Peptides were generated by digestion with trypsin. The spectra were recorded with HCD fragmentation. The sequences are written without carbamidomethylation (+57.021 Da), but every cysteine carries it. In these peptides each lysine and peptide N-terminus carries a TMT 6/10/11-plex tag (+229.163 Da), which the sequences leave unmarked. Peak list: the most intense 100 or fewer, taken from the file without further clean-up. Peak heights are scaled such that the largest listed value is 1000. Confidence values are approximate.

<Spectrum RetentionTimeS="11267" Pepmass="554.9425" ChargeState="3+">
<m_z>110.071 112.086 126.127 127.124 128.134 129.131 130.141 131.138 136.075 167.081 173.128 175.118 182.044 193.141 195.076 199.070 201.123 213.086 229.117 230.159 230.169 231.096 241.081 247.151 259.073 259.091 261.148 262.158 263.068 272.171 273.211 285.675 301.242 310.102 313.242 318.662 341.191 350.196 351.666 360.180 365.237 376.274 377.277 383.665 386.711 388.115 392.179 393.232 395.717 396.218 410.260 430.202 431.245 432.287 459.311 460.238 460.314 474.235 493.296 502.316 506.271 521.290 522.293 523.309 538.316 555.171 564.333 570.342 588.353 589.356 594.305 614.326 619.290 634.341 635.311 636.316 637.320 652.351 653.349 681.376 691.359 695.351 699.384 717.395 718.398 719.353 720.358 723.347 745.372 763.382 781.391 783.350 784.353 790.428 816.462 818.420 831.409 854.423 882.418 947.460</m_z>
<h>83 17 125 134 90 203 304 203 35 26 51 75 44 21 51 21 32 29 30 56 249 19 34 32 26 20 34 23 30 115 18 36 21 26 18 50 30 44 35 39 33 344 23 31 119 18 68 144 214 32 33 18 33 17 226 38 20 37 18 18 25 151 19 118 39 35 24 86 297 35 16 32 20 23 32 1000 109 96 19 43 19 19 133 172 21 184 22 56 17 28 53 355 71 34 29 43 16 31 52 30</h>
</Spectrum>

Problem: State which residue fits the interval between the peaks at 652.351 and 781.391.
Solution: The peaks are 129.040 apart, matching glutamate (E) with residue mass 129.043.

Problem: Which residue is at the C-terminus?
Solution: Residue: lysine (K).

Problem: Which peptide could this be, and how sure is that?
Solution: YQDM[+15.9949]VEEM[+15.9949]K, almost certain, 99%

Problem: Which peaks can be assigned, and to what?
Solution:
| m/z | ion |
|---|---|
| 636.316 | b3 |
| 783.350 | b4 |
| 376.274 | y1 |
| 130.141 | reporter |
| 588.353 | y3-CH4SO |
| 230.169 | cleaved tag |
| 459.311 | y2-CH4SO |
| 129.131 | reporter |
| 131.138 | reporter |
| 719.353 | b4-CH4SO |
| 717.395 | y4-CH4SO |
| 521.290 | b2 |
| 393.232 | b1 |
| 127.124 | reporter |
| 126.127 | reporter |
| 523.309 | y2 |
| 637.320 | b3 isotope |
| 652.351 | y3 |
| 128.134 | reporter |
| 784.353 | b4 isotope |
| 230.159 | y2-CH4SO++ |
| 781.391 | y4 |
| 882.418 | b5 |
| 818.420 | b5-CH4SO |
| 589.356 | y3-CH4SO isotope |
| 136.075 | immonium Y |
| 241.081 | EE-H2O internal |
| 365.237 | a1 |
| 201.123 | VE-CO internal |
| 854.423 | a5 |
| 229.117 | VE internal |
| 263.068 | DM[+15.9949] internal |
| 947.460 | b6-CH4SO |
| 816.462 | y5-CH4SO |
| 763.382 | y4-H2O |
| 262.158 | y2++ |
| 634.341 | y3-H2O |
| 377.277 | y1 isotope |
| 720.358 | b4-CH4SO isotope |
| 718.398 | y4-CH4SO isotope |
| 460.314 | y2-CH4SO isotope |
| 259.091 | EE internal |
| 619.290 | b3-NH3 |
| 231.096 | EE-CO internal |
| 522.293 | b2 isotope |
| 653.349 | y3 isotope |
| 493.296 | a2 |

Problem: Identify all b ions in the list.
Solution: b1, b2, b3, b4 and b5.

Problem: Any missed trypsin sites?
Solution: Missed sites: 0.

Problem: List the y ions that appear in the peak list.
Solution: y1, y2, y3 and y4.

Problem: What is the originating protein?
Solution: 14-3-3-like protein (erb14, Q7X7A7), residues 23 to 31.